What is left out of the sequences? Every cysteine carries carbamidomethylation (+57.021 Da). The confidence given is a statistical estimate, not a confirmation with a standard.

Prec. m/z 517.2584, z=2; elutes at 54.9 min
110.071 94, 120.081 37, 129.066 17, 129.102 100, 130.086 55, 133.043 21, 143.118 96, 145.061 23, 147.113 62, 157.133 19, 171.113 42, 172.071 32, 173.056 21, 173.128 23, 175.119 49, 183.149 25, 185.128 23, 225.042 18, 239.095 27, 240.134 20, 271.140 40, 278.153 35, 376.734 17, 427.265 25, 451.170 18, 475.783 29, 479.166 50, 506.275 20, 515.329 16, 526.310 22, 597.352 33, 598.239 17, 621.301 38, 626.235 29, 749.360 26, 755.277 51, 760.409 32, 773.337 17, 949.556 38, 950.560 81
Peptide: GNLQDMISR
Match confidence: probable, 90%
Calculated monoisotopic mass: 1032.5022 Da | Bond coverage: 5 of 8 | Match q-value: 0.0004 | Protein match: non-specific serine/threonine protein kinase (A0A0F7SQI8) | Residues: 127-135 | Species: Phaffia rhodozyma | Observed mass: 1032.502 Da | Residues whose order the peaks leave open: G1-N2, M6-S8
Annotation:
ion	m/z
y1	175.12
y5	621.30
b2	172.07
y6	749.36
y4	506.28

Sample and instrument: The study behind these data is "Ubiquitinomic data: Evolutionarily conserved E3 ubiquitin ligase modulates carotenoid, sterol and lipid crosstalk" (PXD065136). The sample was prepared from Phaffia rhodozyma. Experimental condition: strain: CBS 6938; genotype: wild type; material: cells; time: 12 h culture; extract: K-ε-GG ubiquitin remnant peptide enrichment. Proteolytic enzyme: trypsin. Acquired on Q Exactive HF-X with HCD.